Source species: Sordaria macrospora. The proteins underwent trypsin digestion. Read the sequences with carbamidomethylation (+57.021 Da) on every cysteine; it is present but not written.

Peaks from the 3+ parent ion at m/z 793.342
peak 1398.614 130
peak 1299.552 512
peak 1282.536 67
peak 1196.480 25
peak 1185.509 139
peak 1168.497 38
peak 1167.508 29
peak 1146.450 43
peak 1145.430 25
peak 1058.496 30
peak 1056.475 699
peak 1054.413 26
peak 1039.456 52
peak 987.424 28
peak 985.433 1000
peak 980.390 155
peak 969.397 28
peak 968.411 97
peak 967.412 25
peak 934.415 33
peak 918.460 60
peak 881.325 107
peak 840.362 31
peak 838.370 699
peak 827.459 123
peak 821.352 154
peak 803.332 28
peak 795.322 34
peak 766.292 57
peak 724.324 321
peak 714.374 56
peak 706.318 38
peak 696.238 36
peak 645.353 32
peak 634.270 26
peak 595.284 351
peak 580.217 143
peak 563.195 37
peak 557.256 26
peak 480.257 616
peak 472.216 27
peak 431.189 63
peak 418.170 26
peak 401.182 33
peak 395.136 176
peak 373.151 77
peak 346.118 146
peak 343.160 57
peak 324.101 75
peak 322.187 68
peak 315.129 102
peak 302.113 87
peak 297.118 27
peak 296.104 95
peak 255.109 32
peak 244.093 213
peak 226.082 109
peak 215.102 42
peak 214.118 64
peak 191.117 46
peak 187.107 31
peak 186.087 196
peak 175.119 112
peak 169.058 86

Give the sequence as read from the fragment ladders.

A neutral mass of 2377.004 Da follows from the precursor at m/z 793.342 with charge 3+.

Series: y; read from: C-terminus; start: water plus a proton (19.018):
y1 175.119: +156.101 = R
y2 322.187: +147.068 = F
y4 480.257: +158.070 = a gap (could be A + S, or G + T, in either order)
y5 595.284: +115.027 = D
y6 724.324: +129.040 = E
y7 838.370: +114.046 = N
y8 985.433: +147.063 = F
y9 1056.475: +71.042 = A
y10 1185.509: +129.034 = E
y11 1299.552: +114.043 = N
y12 1398.614: +99.062 = V
Subtract the last y ion from the whole peptide (MH+): 979.40 = an unassigned stretch

b ions, from the N-terminus, starting at a proton (1.007):
b2 186.087: +185.080 = a gap (could be A + N, or G + Q, in either order)
b3 346.118: +160.031 = C(+57.02)
b5 580.217: +234.099 = a gap (could be A + Y, or F + S, or H + P, in either order)
b6 766.292: +186.075 = W
b7 881.325: +115.033 = D
b8 980.390: +99.065 = V

These steps get as far as [185.080]C[234.099]WDVVNEAFNED[158.070]FR, leaving the gaps open.

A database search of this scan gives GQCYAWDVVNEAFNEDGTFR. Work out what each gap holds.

The gap of 185.080 is GQ, calculated 185.080.
The gap of 234.099 is YA, calculated 234.100.
The gap of 158.070 is GT, calculated 158.069.
The whole peptide comes to 2377.007 Da, against 2377.004 measured.

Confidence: confident
Peak assignments: 175.12 is y1 | 322.19 is y2 | 480.26 is y4 | 595.28 is y5 | 724.32 is y6 | 838.37 is y7 | 985.43 is y8 | 1056.48 is y9 | 1185.51 is y10 | 1299.55 is y11 | 1398.61 is y12 | 186.09 is b2 | 346.12 is b3 | 580.22 is b5 | 766.29 is b6 | 881.33 is b7 | 980.39 is b8 | 706.32 is y6-H2O | 821.35 is y7-NH3 | 967.41 is y8-H2O | 968.41 is y8-NH3 | 1039.46 is y9-NH3 | 1167.51 is y10-H2O | 1168.50 is y10-NH3 | 1282.54 is y11-NH3 | 169.06 is b2-NH3 | 563.20 is b5-NH3 | 187.11 is int DV-CO | 214.12 is int VN | 215.10 is int DV | 226.08 is int NE-H2O | 244.09 is int NE | 296.10 is int CY-CO | 297.12 is int NEA-H2O | 302.11 is int WD | 315.13 is int NEA | 324.10 is int CY | 343.16 is int VNE | 373.15 is int AWD | 395.14 is int CYA | 401.18 is int WDV | 472.22 is int AWDV